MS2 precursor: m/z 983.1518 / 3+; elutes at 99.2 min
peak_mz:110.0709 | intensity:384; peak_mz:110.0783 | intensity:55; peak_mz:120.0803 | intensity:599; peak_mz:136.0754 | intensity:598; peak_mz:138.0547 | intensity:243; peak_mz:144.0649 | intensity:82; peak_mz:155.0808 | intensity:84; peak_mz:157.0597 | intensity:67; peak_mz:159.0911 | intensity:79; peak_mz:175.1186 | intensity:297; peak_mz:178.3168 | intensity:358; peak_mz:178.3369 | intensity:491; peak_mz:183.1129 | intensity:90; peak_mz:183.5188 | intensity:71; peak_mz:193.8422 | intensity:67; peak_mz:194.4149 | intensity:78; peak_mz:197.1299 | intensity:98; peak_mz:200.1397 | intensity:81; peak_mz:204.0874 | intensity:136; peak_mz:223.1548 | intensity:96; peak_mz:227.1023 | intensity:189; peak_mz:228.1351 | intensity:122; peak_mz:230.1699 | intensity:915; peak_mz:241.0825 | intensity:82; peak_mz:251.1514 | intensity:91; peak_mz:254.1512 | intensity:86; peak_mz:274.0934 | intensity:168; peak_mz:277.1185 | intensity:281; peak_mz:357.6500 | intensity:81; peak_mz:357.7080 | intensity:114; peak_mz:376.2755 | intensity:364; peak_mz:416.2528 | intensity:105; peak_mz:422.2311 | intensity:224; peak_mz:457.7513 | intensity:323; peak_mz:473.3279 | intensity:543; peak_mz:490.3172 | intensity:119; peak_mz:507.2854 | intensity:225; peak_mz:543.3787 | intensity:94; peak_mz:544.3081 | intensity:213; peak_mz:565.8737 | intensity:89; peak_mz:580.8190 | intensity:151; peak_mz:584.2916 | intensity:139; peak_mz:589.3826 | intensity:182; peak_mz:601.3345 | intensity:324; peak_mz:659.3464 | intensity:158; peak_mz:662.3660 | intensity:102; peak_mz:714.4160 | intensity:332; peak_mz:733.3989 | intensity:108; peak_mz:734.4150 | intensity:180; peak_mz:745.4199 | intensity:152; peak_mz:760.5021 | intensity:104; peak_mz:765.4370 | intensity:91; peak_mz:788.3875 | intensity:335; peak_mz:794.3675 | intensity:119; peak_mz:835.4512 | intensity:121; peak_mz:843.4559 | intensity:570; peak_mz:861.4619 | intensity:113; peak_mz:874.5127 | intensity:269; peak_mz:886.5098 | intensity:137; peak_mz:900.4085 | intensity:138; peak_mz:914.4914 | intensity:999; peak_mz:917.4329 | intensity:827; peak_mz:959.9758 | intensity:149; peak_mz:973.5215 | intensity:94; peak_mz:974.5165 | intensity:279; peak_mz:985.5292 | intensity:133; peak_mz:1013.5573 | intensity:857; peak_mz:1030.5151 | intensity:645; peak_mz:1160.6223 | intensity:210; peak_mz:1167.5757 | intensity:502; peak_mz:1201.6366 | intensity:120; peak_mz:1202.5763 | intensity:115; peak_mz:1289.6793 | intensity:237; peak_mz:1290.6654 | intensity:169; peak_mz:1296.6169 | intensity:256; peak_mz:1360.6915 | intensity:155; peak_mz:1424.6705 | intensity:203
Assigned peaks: 175.1186 y1+ +R | 659.3464 y5+ | 788.3875 y6+ +E | 917.4329 y7+ +E | 1030.5151 y8+ +I | 1167.5757 y9+ +H | 584.2916 y9++ | 1296.6169 y10+ +E | 1424.6705 y11+ +Q | 794.3675 y12++ +Y | 1202.5763 y20++ | 416.2528 b1+ +[TMT6plex]-W | 544.3081 b2+ +Q | 601.3345 b3+ +G | 714.4160 b4+ +I | 843.4559 b5+ +E | 914.4914 b6+ +A | 1013.5573 b7+ +V | 1160.6223 b8+ +F | 1289.6793 b9+ +E | 1360.6915 b10+ +A | 900.4085 y7-NH3+ | 200.1397 NL-CO internal | 223.1548 HI-CO internal | 228.1351 NL internal | 251.1514 HI internal | 277.1185 FE internal | 110.0709 Imm-H | 120.0803 Imm-F | 136.0754 Imm-Y | 159.0911 Imm-W | 230.1699 cleaved tag
Proposed sequence: [TMT6plex]-WQGIEAVFEAYQEHIEEQNLER - firm, 99%
Mass error: -0.5 ppm
Cleavages seen: 18 of 21
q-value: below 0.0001
Protein's organism: Homo sapiens
Measured neutral mass: 2946.434 Da

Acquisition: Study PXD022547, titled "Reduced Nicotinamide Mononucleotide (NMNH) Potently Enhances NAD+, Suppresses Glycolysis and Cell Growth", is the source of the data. Sample species: Homo sapiens. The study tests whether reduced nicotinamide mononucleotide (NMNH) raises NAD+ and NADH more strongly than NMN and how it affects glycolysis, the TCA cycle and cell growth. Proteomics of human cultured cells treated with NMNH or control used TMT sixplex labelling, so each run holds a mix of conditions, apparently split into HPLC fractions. Proteins extracted in 8 M urea, reduced, alkylated, trypsin digested 14 h, TMT sixplex labelled, pooled, desalted, HPLC fractionated; nano-LC-MS/MS on Orbitrap Fusion Lumos in data-dependent acquisition. Conditions of this sample: material: cultured cells. Enzyme: trypsin. Instrument = Orbitrap Fusion Lumos; fragmentation = HCD.